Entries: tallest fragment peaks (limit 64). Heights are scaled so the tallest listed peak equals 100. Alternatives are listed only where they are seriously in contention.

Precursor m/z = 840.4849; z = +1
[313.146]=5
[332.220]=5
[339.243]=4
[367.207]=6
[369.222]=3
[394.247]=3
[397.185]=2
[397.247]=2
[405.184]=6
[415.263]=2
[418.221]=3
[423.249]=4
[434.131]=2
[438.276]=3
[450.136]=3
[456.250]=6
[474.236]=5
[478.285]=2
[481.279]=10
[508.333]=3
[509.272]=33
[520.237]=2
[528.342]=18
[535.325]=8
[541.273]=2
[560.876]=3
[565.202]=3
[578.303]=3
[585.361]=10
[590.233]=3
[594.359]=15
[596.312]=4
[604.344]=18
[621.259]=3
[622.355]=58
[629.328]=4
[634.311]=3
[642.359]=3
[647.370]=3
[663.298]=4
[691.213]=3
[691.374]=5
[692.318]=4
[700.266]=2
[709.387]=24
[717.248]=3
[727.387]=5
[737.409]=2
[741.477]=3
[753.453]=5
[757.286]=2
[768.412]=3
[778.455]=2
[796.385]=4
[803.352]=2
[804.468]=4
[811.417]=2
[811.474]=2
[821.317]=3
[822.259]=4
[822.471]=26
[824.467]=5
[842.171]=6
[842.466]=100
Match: SPAGPVLSI
Certainty: 99%
Precursor mass error: +2.8 ppm | Bonds covered: 6 of 8 | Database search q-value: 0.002 | Organism: Homo sapiens | Neutral mass: 839.478 Da | Residues the ladder does not order: P2-A3, P5-V6
Ions assigned: 313.146 -> b4, 332.220 -> y3, 397.247 -> int(PVLS), 481.279 -> a6, 509.272 -> b6, 528.342 -> y5, 535.325 -> int(PAGPVL), 585.361 -> y6, 594.359 -> a7, 604.344 -> b7-H2O, 622.355 -> b7, 691.374 -> b8-H2O, 709.387 -> b8, 753.453 -> y8, 822.471 -> precursor-H2O

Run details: This sample is of Homo sapiens origin. The sample: material: pancreatic islets; clinical group: non-diabetic donor; treatment: none (untreated); extract: HLA class I-bound peptides (W6/32 immunoprecipitation). The peptides went into the measurement without being digested by a protease. Which instrument? timsTOF SCP.